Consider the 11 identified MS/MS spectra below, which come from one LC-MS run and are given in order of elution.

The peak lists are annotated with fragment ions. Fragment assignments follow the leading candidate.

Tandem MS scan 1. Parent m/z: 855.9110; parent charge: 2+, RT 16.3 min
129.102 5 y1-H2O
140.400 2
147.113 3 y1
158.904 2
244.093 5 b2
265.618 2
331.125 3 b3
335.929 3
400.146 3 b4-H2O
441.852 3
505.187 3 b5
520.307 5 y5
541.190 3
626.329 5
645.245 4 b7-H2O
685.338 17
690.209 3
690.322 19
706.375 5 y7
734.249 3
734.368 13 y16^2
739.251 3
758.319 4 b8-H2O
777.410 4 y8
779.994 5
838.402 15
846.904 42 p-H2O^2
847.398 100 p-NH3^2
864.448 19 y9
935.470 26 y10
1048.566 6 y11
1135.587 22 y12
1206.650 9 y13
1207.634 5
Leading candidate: QDSSSASLASAGESTGKK (confidence 99%)
Intensity explained: 76% | Residues the ladder does not order: Q1-D2, G12-E13, S14-K17

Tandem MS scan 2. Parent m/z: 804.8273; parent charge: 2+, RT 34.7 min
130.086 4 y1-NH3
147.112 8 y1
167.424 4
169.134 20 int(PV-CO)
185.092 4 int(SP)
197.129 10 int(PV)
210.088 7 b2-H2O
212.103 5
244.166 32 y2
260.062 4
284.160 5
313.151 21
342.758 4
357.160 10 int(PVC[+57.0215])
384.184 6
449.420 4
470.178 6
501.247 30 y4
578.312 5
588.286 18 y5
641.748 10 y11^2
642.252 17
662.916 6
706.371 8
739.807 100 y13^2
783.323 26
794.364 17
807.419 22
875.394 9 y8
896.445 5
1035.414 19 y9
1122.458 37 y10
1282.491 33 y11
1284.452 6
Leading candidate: [+43.0058]-SPVC[+57.0215]SC[+57.0215]ESASPC[+57.0215]PK (confidence 99%)
Intensity explained: 67% | Residues the ladder does not order: P2-V3, E7-A9, P11-C12

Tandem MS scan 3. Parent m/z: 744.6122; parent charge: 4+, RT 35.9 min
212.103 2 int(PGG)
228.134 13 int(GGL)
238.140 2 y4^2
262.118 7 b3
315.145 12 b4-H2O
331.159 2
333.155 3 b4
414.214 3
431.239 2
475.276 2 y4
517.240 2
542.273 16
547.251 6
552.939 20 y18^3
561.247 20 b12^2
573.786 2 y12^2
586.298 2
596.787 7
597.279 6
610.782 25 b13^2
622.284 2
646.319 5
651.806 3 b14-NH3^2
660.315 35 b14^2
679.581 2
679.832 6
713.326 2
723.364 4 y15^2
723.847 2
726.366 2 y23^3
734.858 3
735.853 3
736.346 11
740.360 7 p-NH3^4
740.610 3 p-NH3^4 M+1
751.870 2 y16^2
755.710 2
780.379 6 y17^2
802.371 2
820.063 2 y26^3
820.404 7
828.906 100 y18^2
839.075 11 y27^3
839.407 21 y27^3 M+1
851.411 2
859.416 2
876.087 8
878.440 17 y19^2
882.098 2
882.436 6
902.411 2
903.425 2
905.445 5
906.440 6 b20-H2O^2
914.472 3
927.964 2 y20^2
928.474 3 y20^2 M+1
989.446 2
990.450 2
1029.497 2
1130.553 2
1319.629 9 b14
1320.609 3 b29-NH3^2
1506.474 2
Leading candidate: GGFAQGGHSQGHVVPGGGLEGGGVASQDRGSR (confidence 90%)
Intensity explained: 72% | Residues the ladder does not order: G1-F3, G7-S9, Q10-H12, G18-E20, G21-D28, R29-R32

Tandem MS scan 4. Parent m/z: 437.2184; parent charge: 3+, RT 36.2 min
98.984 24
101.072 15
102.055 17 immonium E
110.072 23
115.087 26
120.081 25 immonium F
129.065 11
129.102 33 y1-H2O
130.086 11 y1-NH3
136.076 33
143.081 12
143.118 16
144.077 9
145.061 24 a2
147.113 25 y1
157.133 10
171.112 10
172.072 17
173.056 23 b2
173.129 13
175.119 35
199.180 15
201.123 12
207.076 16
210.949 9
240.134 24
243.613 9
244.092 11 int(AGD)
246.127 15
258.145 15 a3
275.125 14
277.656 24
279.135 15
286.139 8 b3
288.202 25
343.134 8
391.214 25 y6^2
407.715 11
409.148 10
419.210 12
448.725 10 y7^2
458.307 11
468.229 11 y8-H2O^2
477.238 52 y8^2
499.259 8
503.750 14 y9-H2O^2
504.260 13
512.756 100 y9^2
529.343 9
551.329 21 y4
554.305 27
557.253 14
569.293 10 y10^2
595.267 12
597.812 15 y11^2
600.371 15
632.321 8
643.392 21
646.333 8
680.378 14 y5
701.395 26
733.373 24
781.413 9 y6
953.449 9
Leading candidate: N[+0.9840]GLAGDTETFRK (confidence 99%)
Intensity explained: 41% | Residues the ladder does not order: T9-R11

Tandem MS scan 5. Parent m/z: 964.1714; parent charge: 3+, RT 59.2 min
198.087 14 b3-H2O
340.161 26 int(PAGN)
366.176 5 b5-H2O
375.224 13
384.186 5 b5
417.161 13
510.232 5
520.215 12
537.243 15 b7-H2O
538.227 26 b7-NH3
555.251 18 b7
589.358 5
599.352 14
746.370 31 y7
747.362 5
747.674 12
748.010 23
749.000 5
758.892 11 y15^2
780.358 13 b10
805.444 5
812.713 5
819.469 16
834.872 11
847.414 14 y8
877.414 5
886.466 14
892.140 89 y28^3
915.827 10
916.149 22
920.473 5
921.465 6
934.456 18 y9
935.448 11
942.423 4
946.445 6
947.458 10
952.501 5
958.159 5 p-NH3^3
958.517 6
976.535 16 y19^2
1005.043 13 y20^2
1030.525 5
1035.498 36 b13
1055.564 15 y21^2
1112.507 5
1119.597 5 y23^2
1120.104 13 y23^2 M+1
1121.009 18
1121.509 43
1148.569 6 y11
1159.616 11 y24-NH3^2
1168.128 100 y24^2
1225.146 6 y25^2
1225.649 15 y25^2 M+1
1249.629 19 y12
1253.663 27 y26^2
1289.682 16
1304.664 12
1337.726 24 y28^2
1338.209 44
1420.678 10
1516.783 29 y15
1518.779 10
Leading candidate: GSAPAGNPGATGPPLKPAVTLTSTPTQGESK selected as M+1 (confidence 90%)
Intensity explained: 60% | Residues the ladder does not order: G1-A3, P4-A5, G9-A10, P14-K16, P17-V19, L21-T22, P25-K31

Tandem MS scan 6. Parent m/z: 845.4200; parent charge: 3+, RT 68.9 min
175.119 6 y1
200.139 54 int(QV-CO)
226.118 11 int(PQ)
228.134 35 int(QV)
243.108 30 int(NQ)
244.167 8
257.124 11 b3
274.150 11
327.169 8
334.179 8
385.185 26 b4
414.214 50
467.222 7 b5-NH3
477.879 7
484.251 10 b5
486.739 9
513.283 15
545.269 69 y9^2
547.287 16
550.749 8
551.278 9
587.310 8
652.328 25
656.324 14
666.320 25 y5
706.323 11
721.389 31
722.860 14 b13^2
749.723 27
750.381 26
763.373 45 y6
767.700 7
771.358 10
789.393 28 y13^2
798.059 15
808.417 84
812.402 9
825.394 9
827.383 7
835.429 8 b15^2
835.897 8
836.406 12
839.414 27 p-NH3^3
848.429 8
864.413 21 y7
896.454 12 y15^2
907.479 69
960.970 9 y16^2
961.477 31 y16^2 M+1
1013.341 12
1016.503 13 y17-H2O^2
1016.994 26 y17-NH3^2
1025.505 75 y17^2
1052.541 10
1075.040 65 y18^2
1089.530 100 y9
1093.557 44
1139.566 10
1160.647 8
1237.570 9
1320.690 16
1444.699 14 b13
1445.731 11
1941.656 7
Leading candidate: AANQVEETLHTHLPQTPETNFR selected as M+1 (confidence 90%)
Intensity explained: 54% | Residues the ladder does not order: A1-N3, T8-L9, H10-L13, P14-Q15, E18-F21

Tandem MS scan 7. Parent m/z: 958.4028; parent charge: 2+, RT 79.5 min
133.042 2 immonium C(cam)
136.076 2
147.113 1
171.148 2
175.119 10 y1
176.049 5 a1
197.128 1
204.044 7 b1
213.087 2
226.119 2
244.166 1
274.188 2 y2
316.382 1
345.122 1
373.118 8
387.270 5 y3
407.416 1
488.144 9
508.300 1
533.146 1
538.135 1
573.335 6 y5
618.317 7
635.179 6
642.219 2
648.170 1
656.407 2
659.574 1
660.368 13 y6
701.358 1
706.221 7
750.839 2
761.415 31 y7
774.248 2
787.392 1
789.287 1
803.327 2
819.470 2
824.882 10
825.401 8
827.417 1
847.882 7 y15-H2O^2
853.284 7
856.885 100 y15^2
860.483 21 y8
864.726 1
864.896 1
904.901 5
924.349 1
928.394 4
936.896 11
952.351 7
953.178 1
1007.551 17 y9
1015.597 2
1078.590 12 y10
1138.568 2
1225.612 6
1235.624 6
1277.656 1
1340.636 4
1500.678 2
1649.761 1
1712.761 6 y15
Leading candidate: [+43.0058]-C[+57.0215]NDC[+57.0215]NMAFVTSGELVR (confidence 90%)
Intensity explained: 61% | Residues the ladder does not order: N2-M6, G12-E13

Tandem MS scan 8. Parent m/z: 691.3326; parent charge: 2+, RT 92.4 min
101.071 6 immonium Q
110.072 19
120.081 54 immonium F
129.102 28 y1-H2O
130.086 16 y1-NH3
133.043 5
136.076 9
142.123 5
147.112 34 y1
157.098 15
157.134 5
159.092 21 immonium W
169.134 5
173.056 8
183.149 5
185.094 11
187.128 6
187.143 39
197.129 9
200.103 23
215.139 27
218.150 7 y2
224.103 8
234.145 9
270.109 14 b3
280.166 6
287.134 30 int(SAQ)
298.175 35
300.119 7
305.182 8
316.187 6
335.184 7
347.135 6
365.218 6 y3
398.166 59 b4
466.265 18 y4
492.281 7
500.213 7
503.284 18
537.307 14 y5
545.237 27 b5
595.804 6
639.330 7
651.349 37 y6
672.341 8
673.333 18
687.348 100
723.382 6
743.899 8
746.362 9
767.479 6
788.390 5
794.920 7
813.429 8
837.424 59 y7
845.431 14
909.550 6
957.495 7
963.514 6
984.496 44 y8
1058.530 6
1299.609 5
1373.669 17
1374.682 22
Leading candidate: [-17.0265]-QSAQFWNATFAK (confidence 99%)
Intensity explained: 44% | Residues the ladder does not order: Q1-A3

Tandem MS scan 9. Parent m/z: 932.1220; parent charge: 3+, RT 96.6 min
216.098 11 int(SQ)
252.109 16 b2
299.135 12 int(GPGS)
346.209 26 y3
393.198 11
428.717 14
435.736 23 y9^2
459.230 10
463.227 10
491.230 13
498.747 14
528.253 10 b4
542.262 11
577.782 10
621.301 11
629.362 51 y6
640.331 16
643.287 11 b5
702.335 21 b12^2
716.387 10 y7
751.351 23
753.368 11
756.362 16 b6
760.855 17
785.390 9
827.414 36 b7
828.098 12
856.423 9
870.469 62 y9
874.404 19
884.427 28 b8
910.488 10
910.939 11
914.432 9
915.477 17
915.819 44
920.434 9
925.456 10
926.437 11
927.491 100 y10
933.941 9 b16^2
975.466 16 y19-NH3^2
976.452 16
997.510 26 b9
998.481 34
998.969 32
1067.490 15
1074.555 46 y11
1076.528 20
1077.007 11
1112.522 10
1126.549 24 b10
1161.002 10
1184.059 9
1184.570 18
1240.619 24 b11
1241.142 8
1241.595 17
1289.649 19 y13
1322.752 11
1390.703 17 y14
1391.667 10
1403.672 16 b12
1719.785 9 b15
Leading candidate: NHYLDLAGIENYTSQFGPGSPSVAQK selected as M+1 (confidence 90%)
Intensity explained: 53% | Residues the ladder does not order: N1-H2, Y3-L4, S14-Q15, P18-G19, P21-V23, A24-K26

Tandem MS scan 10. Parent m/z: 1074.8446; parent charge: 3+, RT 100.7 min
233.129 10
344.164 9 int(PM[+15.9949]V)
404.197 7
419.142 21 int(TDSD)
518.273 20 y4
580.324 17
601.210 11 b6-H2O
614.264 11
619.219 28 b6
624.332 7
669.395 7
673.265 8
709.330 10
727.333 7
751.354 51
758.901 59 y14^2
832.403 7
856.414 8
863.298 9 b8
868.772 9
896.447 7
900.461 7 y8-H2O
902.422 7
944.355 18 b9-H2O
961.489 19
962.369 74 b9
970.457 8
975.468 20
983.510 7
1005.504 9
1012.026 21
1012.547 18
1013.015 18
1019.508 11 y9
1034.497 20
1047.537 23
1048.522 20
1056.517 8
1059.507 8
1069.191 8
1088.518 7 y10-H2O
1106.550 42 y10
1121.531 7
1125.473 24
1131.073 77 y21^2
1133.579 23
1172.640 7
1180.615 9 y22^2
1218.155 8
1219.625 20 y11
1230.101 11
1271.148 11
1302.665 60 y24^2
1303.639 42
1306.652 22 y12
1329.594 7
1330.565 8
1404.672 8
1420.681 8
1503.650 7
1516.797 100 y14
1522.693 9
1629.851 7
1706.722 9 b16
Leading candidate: AETDSDPM[+15.9949]VPSC[+57.0215]SLSLPLSISTTEAVSFHK (confidence 90%)
Intensity explained: 52% | Residues the ladder does not order: A1-D6, P7-M8, P10-L16, P17-L18, T22-V26, S27-K30

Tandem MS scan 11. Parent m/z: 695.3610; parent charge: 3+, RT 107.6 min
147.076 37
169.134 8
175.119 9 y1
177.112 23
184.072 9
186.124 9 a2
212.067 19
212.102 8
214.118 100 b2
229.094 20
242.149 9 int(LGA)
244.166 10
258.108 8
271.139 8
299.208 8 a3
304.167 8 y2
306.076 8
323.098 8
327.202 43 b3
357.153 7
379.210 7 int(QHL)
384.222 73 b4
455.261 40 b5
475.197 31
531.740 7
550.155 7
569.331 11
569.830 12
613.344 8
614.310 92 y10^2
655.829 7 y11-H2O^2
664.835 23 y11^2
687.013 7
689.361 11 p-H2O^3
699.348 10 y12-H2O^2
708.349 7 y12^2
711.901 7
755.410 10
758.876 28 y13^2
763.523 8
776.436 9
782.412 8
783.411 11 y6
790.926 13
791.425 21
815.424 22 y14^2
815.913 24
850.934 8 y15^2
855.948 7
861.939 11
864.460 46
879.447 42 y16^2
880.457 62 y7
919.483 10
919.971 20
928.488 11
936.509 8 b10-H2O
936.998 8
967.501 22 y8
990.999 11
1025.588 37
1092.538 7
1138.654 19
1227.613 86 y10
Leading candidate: [+43.0058]-GLLGALTSTPYSPTQHLER (confidence 99%)
Intensity explained: 58% | Residues the ladder does not order: G1-L2, P10-Y11, T14-L17

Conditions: Material from Homo sapiens was analysed. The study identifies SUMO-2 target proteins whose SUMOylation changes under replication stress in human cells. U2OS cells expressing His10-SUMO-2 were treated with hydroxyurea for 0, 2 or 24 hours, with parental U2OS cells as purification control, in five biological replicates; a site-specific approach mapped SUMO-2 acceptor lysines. Conditions of this sample: strain: U2OS; treatment: untreated; time: 0 h; extract: His10-SUMO-2 conjugate purification (denaturing). Digestion: trypsin. Fragmentation mode: HCD.